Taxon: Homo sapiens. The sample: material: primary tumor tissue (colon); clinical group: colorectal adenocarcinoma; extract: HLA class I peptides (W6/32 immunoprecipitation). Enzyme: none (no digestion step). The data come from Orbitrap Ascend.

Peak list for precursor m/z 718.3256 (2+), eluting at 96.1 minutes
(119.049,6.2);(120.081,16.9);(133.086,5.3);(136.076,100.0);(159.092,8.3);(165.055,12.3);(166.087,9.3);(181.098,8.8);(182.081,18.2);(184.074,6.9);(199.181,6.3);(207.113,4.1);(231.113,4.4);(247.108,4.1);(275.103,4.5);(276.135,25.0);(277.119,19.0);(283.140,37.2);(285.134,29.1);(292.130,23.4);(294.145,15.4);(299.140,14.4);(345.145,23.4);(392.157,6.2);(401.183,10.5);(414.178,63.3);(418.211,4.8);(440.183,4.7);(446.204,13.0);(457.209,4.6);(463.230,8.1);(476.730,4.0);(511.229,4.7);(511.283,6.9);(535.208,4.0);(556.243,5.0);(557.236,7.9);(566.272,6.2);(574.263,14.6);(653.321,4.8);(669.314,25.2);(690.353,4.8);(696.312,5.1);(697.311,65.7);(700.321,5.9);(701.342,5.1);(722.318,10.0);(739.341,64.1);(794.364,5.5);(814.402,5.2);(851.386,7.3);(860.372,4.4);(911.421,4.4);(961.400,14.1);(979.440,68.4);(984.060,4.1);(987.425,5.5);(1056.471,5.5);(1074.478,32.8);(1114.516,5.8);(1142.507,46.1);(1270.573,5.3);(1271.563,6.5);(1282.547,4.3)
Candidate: FHEPWPGQYQF
Match probability: 99%
Chemical formula: C71H86N16O17; Theoretical neutral mass: 1434.6357 Da; Bond coverage: 9 of 10; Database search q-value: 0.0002; Organism: Homo sapiens; Observed mass: 1434.637 Da
Peaks accounted for: [(120.081, "Imm-F"), (136.076, "Imm-Y"), (159.092, "Imm-W"), (166.087, "y1"), (276.135, "y2-H2O"), (277.119, "y2-NH3"), (283.140, "int. PGQ"), (285.134, "b2"), (292.130, "int. QY"), (294.145, "y2"), (414.178, "b3"), (440.183, "y3-NH3"), (446.204, "int. PGQY"), (457.209, "y3"), (511.229, "b4"), (566.272, "int. PWPGQ"), (574.263, "int. PGQYQ"), (669.314, "a5"), (697.311, "b5"), (722.318, "y6-NH3"), (739.341, "y6"), (794.364, "b6"), (851.386, "b7"), (979.440, "b8"), (1114.516, "a9"), (1142.507, "b9"), (1270.573, "b10")]